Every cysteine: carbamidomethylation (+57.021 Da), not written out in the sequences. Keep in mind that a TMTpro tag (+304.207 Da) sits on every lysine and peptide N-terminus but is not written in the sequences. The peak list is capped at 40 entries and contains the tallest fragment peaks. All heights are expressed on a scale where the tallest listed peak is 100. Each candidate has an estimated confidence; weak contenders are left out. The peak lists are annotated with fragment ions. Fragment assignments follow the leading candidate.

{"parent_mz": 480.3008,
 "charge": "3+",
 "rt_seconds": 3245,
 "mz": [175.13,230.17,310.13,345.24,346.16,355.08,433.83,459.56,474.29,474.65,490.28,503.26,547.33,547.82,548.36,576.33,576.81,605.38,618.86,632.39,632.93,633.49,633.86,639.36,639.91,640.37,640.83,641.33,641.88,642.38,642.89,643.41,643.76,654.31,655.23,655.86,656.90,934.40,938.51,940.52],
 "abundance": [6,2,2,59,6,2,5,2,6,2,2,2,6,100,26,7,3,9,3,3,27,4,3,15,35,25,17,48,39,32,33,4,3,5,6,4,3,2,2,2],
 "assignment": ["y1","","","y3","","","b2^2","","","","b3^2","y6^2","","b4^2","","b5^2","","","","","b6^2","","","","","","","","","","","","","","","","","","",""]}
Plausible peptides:
#1 EKLDGLR - near certain
Monoisotopic mass: 1437.8801 Da
Precursor mass error: +0.4 ppm
Share of listed intensity explained: 37%
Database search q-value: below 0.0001
Taxon: Streptomyces formicae
Neutral mass: 1437.881 Da
Stretches of unproven order: none

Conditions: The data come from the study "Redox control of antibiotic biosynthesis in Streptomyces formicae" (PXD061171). Species sampled: Streptomyces formicae. Sample details: material: whole-cell biomass; medium: SFM agar; time: 5 days growth. Cleavage enzyme: trypsin. Data were collected with CID fragmentation on Orbitrap Eclipse. MS2 resolution: low (0.5 m/z tolerance).